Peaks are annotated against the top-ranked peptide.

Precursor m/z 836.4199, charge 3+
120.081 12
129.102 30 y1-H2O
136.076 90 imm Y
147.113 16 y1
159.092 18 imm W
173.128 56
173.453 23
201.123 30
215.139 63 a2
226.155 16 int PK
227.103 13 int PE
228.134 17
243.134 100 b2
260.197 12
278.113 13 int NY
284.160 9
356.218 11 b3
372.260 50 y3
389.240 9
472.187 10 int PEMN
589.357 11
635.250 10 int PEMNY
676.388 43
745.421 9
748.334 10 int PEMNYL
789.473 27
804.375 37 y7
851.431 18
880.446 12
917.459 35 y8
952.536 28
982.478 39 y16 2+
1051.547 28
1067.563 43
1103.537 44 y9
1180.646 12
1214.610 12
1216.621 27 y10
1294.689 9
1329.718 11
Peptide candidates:
#1 IEISTPEMNYLLWLSDDDPKK [very strong]
Mods: none
Formula: C113H175N25O37S
Precursor error: +3.1 ppm
Bonds covered: 9 of 20
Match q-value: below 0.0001
Protein's organism: Sulfurospirillum multivorans
Measured neutral mass: 2506.238 Da
Residues whose order the peaks leave open: I1-E2, S4-T5, P6-L11, S15-D18, P19-K20
Likely also present: SLYGEKPYLYNLDYLSSIEIK/3 at m/z 836.77, with b2 201.123, y2 260.197, y3 389.240, y5 589.357, y6 676.388, y7 789.473, y8 952.536, b9 1051.547, y9 1067.563, y10 1180.646, b10 1214.610, y11 1294.689

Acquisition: Species listed for the study: Sulfurospirillum multivorans and Sulfurospirillum cavolei NBRC 109482. Protease used: trypsin. Peptides were fragmented with HCD and the spectra were recorded on Orbitrap Fusion.